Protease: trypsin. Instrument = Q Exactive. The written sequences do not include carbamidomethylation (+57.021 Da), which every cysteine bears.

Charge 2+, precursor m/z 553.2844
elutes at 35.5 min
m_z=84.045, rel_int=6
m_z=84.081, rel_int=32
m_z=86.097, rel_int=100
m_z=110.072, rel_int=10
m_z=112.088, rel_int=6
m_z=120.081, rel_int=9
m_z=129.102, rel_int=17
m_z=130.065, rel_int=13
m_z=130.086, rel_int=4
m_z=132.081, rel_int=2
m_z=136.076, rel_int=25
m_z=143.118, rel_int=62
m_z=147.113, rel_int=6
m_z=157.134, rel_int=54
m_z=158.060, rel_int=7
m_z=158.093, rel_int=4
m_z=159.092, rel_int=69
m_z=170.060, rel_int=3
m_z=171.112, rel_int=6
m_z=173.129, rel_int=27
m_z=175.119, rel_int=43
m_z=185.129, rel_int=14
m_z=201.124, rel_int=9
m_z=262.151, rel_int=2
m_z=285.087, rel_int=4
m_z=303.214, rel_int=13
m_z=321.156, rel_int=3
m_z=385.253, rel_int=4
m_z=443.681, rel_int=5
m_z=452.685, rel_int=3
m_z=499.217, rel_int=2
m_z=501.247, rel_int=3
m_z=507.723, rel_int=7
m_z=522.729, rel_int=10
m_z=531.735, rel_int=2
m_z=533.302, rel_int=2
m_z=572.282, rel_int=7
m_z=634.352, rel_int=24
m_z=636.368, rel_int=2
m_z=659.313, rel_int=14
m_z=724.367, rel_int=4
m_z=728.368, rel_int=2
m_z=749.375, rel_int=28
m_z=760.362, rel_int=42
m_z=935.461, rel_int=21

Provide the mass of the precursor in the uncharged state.
First m/z − 1.00728, then × 2: 1104.554 Da.

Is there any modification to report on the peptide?
No, none.

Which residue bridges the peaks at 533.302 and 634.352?
The difference is 101.050, which corresponds to threonine (T), residue mass 101.048.

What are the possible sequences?
GIWDTTEKR
Match probability: 0.99

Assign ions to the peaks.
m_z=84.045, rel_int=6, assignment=imm. E-18
m_z=84.081, rel_int=32, assignment=imm. K-17
m_z=86.097, rel_int=100, assignment=imm. L/I
m_z=110.072, rel_int=10, assignment=unknown
m_z=112.088, rel_int=6, assignment=imm. R-17
m_z=120.081, rel_int=9, assignment=unknown
m_z=129.102, rel_int=17, assignment=unknown
m_z=130.065, rel_int=13, assignment=unknown
m_z=130.086, rel_int=4, assignment=unknown
m_z=132.081, rel_int=2, assignment=unknown
m_z=136.076, rel_int=25, assignment=unknown
m_z=143.118, rel_int=62, assignment=a2
m_z=147.113, rel_int=6, assignment=unknown
m_z=157.134, rel_int=54, assignment=unknown
m_z=158.060, rel_int=7, assignment=unknown
m_z=158.093, rel_int=4, assignment=y1-17
m_z=159.092, rel_int=69, assignment=imm. W
m_z=170.060, rel_int=3, assignment=unknown
m_z=171.112, rel_int=6, assignment=b2
m_z=173.129, rel_int=27, assignment=unknown
m_z=175.119, rel_int=43, assignment=y1
m_z=185.129, rel_int=14, assignment=unknown
m_z=201.124, rel_int=9, assignment=unknown
m_z=262.151, rel_int=2, assignment=unknown
m_z=285.087, rel_int=4, assignment=unknown
m_z=303.214, rel_int=13, assignment=y2
m_z=321.156, rel_int=3, assignment=unknown
m_z=385.253, rel_int=4, assignment=unknown
m_z=443.681, rel_int=5, assignment=unknown
m_z=452.685, rel_int=3, assignment=unknown
m_z=499.217, rel_int=2, assignment=unknown
m_z=501.247, rel_int=3, assignment=unknown
m_z=507.723, rel_int=7, assignment=unknown
m_z=522.729, rel_int=10, assignment=unknown
m_z=531.735, rel_int=2, assignment=unknown
m_z=533.302, rel_int=2, assignment=y4
m_z=572.282, rel_int=7, assignment=unknown
m_z=634.352, rel_int=24, assignment=y5
m_z=636.368, rel_int=2, assignment=unknown
m_z=659.313, rel_int=14, assignment=unknown
m_z=724.367, rel_int=4, assignment=unknown
m_z=728.368, rel_int=2, assignment=unknown
m_z=749.375, rel_int=28, assignment=y6
m_z=760.362, rel_int=42, assignment=unknown
m_z=935.461, rel_int=21, assignment=y7

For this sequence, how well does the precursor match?
The theoretical value, m/z 553.2855, yields a relative error of -1.9 ppm.

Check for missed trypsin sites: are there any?
Yes, 1; the enzyme did not cut after K8.

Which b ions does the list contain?
b2.